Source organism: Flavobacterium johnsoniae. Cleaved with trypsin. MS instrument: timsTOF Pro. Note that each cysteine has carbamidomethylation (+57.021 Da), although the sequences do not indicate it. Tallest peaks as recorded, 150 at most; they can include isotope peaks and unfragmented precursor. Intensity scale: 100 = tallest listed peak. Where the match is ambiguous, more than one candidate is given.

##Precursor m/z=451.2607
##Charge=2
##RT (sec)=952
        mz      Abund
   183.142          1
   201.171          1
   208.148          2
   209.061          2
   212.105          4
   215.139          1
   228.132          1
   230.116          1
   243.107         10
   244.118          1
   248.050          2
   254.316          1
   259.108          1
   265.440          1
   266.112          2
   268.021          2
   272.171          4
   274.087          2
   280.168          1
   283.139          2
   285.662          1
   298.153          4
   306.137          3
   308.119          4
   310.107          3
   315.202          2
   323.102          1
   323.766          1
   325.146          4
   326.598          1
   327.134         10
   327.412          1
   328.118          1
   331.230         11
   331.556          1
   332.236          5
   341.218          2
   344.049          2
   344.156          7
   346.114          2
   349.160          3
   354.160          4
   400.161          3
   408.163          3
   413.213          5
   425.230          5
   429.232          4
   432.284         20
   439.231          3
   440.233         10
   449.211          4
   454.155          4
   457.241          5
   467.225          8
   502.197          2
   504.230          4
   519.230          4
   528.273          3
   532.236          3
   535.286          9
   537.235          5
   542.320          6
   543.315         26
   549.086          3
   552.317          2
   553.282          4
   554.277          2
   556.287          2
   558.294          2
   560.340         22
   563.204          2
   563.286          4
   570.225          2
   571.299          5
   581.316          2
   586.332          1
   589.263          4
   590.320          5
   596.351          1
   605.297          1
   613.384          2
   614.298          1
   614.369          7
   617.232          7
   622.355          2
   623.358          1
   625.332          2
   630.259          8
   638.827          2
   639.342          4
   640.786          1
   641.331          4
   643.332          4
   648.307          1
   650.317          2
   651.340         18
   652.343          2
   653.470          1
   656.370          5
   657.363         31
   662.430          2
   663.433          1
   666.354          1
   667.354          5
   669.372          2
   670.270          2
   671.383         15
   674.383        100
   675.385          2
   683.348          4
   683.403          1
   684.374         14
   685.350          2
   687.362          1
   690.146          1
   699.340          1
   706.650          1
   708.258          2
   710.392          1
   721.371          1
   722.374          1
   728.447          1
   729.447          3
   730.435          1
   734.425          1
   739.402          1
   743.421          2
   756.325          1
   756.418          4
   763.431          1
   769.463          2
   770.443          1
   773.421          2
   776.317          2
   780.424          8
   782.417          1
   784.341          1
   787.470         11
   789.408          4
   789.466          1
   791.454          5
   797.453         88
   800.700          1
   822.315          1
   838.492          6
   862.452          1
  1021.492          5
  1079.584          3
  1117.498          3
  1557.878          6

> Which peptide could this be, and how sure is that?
{"NLNQTLAK": 0.99}

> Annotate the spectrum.
228.132 b2, 325.146 b3-17, 331.230 y3, 332.236 y3 13C, 344.156 internal NQT, 432.284 y4, 457.241 internal LNQT, 542.320 y5-18, 543.315 y5-17, 553.282 b5-18, 560.340 y5, 656.370 y6-18, 657.363 y6-17, 666.354 b6-18, 667.354 b6-17, 674.383 y6, 675.385 y6 13C, 684.374 b6, 769.463 y7-18, 770.443 y7-17, 787.470 y7

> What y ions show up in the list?
y3, y4, y5, y6 and y7.